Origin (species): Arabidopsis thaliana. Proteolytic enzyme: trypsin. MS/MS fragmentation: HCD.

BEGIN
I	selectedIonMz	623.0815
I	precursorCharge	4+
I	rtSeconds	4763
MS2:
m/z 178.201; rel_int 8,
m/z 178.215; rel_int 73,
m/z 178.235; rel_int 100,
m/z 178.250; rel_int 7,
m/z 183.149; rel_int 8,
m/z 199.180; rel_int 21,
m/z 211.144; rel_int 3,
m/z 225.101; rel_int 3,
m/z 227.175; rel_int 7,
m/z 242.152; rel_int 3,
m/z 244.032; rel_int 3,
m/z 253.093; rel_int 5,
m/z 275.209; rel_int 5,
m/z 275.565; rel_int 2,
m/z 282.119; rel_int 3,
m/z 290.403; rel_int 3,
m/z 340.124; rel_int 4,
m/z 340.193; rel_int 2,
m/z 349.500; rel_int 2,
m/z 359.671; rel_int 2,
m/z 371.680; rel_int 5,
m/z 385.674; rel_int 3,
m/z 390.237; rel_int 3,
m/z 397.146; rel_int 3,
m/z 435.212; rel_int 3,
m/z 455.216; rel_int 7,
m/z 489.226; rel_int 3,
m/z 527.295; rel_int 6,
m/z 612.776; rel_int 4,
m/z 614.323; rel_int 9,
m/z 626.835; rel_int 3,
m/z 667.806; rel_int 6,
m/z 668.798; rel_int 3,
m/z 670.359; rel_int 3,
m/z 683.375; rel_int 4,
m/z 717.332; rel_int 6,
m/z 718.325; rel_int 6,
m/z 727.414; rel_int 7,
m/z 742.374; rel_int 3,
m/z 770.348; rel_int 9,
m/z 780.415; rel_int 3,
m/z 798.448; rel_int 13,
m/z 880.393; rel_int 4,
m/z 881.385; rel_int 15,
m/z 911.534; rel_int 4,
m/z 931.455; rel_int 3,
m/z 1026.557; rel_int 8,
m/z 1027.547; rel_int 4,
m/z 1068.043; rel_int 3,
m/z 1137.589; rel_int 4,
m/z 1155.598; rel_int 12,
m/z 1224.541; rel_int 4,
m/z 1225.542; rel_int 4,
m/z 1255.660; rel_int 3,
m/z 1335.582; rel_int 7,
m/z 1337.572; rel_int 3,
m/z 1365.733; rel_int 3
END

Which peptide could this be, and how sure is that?
IIQPIGSHDYPIEDLALSHDKK (almost certain, 99%)

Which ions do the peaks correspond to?
a2: 199.180
y7: 798.448
y10: 1155.598
y5: 614.323
y9: 1026.557
y6: 727.414
b2: 227.175
int PIED: 455.216
y4: 527.295
y2: 275.209
int SHD: 340.124
y8: 911.534
y12²⁺: 683.375
y10-H2O: 1137.589
y19²⁺: 1068.043
y12: 1365.733
int GSHD: 397.146
y3: 390.237
int GSH: 282.119

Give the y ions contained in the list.
y2, y3, y4, y5, y6, y7, y8, y9, y10, y12 and y19.